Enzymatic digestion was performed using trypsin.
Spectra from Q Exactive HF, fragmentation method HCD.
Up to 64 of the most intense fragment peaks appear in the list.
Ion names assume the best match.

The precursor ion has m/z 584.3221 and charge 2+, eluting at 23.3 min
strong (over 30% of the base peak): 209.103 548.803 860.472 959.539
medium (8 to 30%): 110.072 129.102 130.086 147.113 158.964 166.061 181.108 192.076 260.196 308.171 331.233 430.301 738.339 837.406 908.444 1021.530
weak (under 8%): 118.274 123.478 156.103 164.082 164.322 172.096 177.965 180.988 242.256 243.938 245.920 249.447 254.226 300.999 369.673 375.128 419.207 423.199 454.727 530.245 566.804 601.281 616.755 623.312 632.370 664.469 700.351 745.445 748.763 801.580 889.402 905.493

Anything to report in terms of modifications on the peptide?
Yes - lactylation on K5.

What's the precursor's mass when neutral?
Take the m/z, subtract 1.00728, multiply what remains by 2, and you get 1166.630 Da.

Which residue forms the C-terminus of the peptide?
K, lysine.

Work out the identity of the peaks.
110.072 → immonium H
129.102 → y1-H2O+
130.086 → y1-NH3+
147.113 → y1+
181.108 → a2+
209.103 → b2+
260.196 → y2+
308.171 → b3+
331.233 → y3+
369.673 → b6++
419.207 → b7++
423.199 → b4+
430.301 → y4+
454.727 → b8++
530.245 → int. VDK[Lactyl]D
548.803 → y9++
623.312 → b5+
738.339 → b6+
745.445 → y6+
837.406 → b7+
860.472 → y7+
908.444 → b8+
959.539 → y8+
1021.530 → b9+

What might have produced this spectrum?
AHVDK[Lactyl]DVAIK
Reliability: fairly high, 90%
Runners-up: none

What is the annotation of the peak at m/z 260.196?
Peak at m/z 260.196, assigned y2+: the last 2 residues (IK), charge 1+.

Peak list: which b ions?
b2, b3, b4, b5, b6, b7, b8 and b9.

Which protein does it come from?
Allergen Cr-PI-like (LOC113214392, A0A6J1TCU3, Frankliniella occidentalis), residues 32 to 41; the same sequence is also encoded elsewhere (other genes: 1).

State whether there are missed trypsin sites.
No.